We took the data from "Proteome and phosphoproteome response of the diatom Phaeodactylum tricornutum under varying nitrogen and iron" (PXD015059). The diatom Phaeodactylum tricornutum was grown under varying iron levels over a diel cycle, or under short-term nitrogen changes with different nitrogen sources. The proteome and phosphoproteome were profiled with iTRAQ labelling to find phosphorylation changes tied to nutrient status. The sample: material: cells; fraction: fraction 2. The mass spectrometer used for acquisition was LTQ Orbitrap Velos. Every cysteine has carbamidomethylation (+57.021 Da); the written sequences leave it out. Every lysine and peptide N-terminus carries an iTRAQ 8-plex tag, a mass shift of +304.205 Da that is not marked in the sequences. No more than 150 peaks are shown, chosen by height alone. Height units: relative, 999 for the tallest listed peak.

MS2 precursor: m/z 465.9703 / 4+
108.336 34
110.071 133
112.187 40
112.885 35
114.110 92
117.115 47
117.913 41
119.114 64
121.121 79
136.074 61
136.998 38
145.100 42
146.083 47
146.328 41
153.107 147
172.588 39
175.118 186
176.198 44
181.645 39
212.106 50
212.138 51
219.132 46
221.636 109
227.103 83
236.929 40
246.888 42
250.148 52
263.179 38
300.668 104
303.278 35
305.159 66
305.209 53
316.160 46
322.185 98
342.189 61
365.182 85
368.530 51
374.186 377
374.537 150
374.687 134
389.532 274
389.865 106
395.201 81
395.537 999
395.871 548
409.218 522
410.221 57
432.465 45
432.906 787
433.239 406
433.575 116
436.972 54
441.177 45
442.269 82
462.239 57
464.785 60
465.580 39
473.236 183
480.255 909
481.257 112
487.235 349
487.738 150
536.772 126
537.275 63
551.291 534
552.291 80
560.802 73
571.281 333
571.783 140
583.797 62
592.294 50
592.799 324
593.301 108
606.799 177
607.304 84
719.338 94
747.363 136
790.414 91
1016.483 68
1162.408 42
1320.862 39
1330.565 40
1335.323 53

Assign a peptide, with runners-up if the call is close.
1) HGTM(ox)PEVS(ph)AAASFR (firm)

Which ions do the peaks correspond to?
m/z 175.118: y1
m/z 322.185: y2
m/z 409.218: y3
m/z 480.255: y4
m/z 551.291: y5
m/z 442.269: b1
m/z 221.636: b1(2+)
m/z 250.148: b2(2+)
m/z 300.668: b3(2+)
m/z 747.363: b4
m/z 374.186: b4(2+)
m/z 487.235: b6(2+)
m/z 536.772: b7(2+)
m/z 305.159: y2-17
m/z 462.239: y4-18
m/z 790.414: y8-98
m/z 1016.483: y10-98
m/z 365.182: b4-18(2+)
m/z 571.281: b8-98(2+)
m/z 606.799: b9-98(2+)
m/z 227.103: int. PE
m/z 110.071: imm. H
m/z 305.209: cleaved tag
m/z 114.110: reporter
m/z 117.115: reporter
m/z 119.114: reporter
m/z 121.121: reporter
m/z 374.687: b4(2+) iso1
m/z 410.221: y3 iso1
m/z 481.257: y4 iso1
m/z 487.738: b6(2+) iso1
m/z 537.275: b7(2+) iso1
m/z 552.291: y5 iso1
m/z 571.783: b8-98(2+) iso1
m/z 607.304: b9-98(2+) iso1

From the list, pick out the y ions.
y1, y2, y3, y4 and y5.